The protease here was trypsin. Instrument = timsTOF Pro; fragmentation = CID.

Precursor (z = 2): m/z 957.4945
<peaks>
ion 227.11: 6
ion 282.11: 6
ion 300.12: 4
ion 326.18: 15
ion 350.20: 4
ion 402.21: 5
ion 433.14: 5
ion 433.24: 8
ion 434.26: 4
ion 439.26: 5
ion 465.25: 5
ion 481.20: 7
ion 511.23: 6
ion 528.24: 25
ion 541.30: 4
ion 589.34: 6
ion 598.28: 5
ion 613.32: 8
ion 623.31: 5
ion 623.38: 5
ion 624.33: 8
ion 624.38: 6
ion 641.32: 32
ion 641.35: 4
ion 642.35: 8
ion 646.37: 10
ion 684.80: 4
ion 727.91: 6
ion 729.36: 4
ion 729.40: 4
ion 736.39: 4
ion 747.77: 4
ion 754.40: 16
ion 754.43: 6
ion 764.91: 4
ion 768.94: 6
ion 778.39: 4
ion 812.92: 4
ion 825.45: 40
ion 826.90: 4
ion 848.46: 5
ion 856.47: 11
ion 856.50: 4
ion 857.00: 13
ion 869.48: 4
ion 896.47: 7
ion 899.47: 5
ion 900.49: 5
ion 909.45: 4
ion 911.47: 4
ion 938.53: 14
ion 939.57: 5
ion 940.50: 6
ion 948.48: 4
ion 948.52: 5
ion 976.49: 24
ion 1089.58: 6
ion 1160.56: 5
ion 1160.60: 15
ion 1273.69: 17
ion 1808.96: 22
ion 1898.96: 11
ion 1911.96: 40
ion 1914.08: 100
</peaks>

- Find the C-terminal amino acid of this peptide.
  S, that is, serine.

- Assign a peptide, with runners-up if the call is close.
  DSPLDIIAINDTGGVKQAS [very high]

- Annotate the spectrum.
  825.45: b8 | 641.32: b6 | 528.24: b5 | 976.49: y10 | 1808.96: b18 | 1273.69: y13 | 754.40: b7 | 326.18: internal-PLD | 1160.60: y12 | 938.53: b9 | 856.47: y17²⁺ | 646.37: y7 | 613.32: a6 | 433.24: y4 | 896.47: b18-NH3²⁺ | 282.11: b3-H2O | 589.34: y6 | 623.31: b6-H2O | 623.38: internal-PLDIIA | 439.26: internal-PLDI | 736.39: b7-H2O | 300.12: b3 | 729.40: y8-H2O